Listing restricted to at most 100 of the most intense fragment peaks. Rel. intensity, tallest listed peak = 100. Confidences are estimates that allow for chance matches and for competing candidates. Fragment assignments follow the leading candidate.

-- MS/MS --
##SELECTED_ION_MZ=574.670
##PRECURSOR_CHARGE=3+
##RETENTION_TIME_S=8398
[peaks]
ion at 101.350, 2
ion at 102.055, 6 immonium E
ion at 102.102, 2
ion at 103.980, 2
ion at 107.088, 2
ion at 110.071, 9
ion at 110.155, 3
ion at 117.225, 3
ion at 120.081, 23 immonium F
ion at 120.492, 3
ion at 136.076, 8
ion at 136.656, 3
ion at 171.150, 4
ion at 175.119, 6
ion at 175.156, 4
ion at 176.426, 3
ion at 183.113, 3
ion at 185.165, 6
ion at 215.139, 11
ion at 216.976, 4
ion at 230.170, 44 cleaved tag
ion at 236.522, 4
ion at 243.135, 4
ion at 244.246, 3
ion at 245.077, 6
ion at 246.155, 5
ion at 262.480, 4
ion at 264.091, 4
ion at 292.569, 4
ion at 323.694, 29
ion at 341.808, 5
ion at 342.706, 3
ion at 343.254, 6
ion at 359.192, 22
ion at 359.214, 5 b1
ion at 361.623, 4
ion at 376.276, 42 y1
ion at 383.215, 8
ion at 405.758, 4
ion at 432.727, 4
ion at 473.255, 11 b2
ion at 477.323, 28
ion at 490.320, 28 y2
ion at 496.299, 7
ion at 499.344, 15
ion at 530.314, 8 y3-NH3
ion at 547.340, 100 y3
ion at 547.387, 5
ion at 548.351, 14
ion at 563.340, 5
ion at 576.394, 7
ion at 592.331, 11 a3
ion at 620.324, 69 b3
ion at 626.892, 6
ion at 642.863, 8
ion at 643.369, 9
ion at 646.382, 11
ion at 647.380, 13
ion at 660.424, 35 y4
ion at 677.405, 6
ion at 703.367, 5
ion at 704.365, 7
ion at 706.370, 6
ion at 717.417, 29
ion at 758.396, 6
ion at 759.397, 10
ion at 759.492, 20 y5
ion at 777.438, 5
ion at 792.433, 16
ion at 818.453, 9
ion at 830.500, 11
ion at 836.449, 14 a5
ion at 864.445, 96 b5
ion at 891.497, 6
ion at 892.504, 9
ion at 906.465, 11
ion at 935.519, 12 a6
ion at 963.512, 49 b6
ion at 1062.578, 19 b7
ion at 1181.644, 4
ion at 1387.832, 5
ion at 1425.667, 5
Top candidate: [TMT6plex]-ENFPFVVLGNK[TMT6plex]
Estimated probability: 99%
PTMs: a TMT 6/10/11-plex tag on the N-terminus and a TMT 6/10/11-plex tag on K11
Chemical formula: C76[13C]8H130N16[15N]2O20
Monoisotopic mass: 1720.9918 Da
Matched intensity: 56%
Protein match: Ras-related protein Rab-7a (RAB7A, A0ABI7WWQ7)
Organism: Felis catus
Measured neutral mass: 1720.988 Da
Cleavage: one end was not made by the enzyme

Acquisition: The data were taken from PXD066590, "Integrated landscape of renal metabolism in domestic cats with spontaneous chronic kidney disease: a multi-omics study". The origin of the sample is Felis catus. Sample conditions: material: kidney medulla. enzyme=trypsin. Instrument used: Orbitrap Fusion Lumos.